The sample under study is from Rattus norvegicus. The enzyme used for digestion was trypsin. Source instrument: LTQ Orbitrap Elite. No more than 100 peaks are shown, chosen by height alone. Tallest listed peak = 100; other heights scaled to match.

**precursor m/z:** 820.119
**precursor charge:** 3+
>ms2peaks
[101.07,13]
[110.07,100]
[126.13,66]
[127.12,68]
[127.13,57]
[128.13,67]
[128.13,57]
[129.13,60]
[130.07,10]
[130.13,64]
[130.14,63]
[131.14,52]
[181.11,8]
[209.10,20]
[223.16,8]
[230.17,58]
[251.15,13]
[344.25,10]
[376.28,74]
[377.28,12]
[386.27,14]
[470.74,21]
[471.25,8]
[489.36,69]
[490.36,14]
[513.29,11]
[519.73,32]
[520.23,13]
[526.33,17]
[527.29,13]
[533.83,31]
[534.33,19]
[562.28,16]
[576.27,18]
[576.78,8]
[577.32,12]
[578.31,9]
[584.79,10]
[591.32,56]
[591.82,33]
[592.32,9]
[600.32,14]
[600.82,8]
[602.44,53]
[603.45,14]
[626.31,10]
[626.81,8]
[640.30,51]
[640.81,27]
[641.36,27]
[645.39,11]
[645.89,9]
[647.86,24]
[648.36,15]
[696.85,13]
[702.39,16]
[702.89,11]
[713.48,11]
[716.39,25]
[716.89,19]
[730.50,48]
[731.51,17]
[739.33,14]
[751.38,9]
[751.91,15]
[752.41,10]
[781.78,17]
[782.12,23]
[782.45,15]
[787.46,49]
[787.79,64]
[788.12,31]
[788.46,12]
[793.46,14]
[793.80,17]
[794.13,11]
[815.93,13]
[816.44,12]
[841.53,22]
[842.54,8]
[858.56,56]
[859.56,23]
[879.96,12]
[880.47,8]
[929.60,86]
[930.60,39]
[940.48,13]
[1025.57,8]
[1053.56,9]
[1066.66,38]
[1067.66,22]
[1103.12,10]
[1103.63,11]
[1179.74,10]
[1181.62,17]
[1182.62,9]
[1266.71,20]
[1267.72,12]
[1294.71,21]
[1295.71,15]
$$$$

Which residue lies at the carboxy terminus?
Lysine, written K.

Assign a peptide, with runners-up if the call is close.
{"(tmt)-RAS(ph)DGGANIQLHAQQLLK(tmt)": "very high"}

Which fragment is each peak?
{"101.07": "imm(Q)", "110.07": "imm(H)", "126.13": "reporter", "127.12": "reporter", "127.13": "reporter", "128.13": "reporter", "128.13": "reporter", "129.13": "reporter", "130.13": "reporter", "130.14": "reporter", "131.14": "reporter", "181.11": "int. HA-CO", "209.10": "int. HA", "223.16": "int. LH-CO", "230.17": "tag ion", "251.15": "int. LH", "376.28": "y1+", "377.28": "y1+ isotope", "386.27": "b1+", "470.74": "b8-H3PO4++", "471.25": "b8-H3PO4++ isotope", "489.36": "y2+", "490.36": "y2+ isotope", "519.73": "b8++", "520.23": "b8++ isotope", "526.33": "b3-H3PO4+", "527.29": "b9-H3PO4++", "533.83": "y7++", "534.33": "y7++ isotope", "576.27": "b9++", "576.78": "b9++ isotope", "591.32": "b10-H3PO4++", "591.82": "b10-H3PO4++ isotope", "592.32": "b10-H3PO4++ 2nd isotope", "602.44": "y3+", "603.45": "y3+ isotope", "640.30": "b10++", "640.81": "b10++ isotope", "641.36": "b4-H3PO4+", "647.86": "b11-H3PO4++", "648.36": "b11-H3PO4++ isotope", "696.85": "b11++", "713.48": "y4-NH3+", "716.39": "b12-H3PO4++", "716.89": "b12-H3PO4++ isotope", "730.50": "y4+", "731.51": "y4+ isotope", "739.33": "b4+", "751.91": "b13-H3PO4++", "752.41": "b13-H3PO4++ isotope", "787.46": "parent-H3PO4+++", "787.79": "parent-H3PO4+++ isotope", "788.12": "parent-H3PO4+++ 2nd isotope", "788.46": "parent-H3PO4+++ 3rd isotope", "815.93": "b14-H3PO4++", "816.44": "b14-H3PO4++ isotope", "841.53": "y5-NH3+", "842.54": "y5-NH3+ isotope", "858.56": "y5+", "859.56": "y5+ isotope", "879.96": "b15-H3PO4++", "880.47": "b15-H3PO4++ isotope", "929.60": "y6+", "930.60": "y6+ isotope", "940.48": "b8-H3PO4+", "1053.56": "b9-H3PO4+", "1066.66": "y7+", "1067.66": "y7+ isotope", "1179.74": "y8+", "1181.62": "b10-H3PO4+", "1182.62": "b10-H3PO4+ isotope", "1294.71": "b11-H3PO4+", "1295.71": "b11-H3PO4+ isotope"}

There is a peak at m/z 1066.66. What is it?
mz=1066.66; ion=y7+; description=the last 7 residues (HAQQLLK), charge 1+

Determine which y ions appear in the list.
y1, y2, y3, y4, y5, y6, y7 and y8.

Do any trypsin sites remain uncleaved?
The peptide has 1, after R1.

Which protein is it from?
Serine/threonine-protein kinase SIK3 (Sik3, M0RD40), residues 549 to 566; it is shared, with other genes numbering 1.